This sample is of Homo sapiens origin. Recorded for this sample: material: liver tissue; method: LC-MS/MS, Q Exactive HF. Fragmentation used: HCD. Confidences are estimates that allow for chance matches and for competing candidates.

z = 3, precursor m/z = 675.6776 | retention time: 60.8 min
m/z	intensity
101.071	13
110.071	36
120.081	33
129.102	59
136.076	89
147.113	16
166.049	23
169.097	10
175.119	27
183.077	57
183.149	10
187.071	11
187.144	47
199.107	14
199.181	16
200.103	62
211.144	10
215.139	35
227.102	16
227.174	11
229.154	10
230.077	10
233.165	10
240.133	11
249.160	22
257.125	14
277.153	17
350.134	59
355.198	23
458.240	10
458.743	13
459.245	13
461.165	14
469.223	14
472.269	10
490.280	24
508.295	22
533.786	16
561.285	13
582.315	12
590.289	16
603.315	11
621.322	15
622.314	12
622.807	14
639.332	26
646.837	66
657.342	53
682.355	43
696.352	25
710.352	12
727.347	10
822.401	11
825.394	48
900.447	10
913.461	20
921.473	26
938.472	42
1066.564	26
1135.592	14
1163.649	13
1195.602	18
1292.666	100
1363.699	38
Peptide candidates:
* AQGEYIAPEKIENIYMR	firm
Calculated mass: 2024.0037 Da
Explained intensity: 56%
Bond coverage: 12 of 16
Species: Homo sapiens
Measured neutral mass: 2024.011 Da
Residues whose order the peaks leave open: A1-Q2, E4-I6, Y15-M16
Annotation:
101.071	13	imm(Q)
110.071	36	none
120.081	33	none
129.102	59	none
136.076	89	imm(Y)
147.113	16	none
166.049	23	none
169.097	10	internal AP
175.119	27	y1
183.077	57	b2-NH3
183.149	10	none
187.071	11	internal GE
187.144	47	none
199.107	14	internal PE-CO
199.181	16	none
200.103	62	b2
211.144	10	none
215.139	35	none
227.102	16	internal PE
227.174	11	none
229.154	10	none
230.077	10	none
233.165	10	none
240.133	11	none
249.160	22	internal YI-CO
257.125	14	b3
277.153	17	internal YI
350.134	59	internal GEY
355.198	23	internal PEK
458.240	10	none
458.743	13	none
459.245	13	none
461.165	14	none
469.223	14	y3
472.269	10	none
490.280	24	none
508.295	22	none
533.786	16	y8++
561.285	13	none
582.315	12	y4
590.289	16	none
603.315	11	none
621.322	15	none
622.314	12	none
622.807	14	none
639.332	26	none
646.837	66	y10++
657.342	53	none
682.355	43	y11++
696.352	25	y5
710.352	12	none
727.347	10	none
822.401	11	none
825.394	48	y6
900.447	10	none
913.461	20	y15++
921.473	26	none
938.472	42	y7
1066.564	26	y8
1135.592	14	none
1163.649	13	none
1195.602	18	y9
1292.666	100	y10
1363.699	38	y11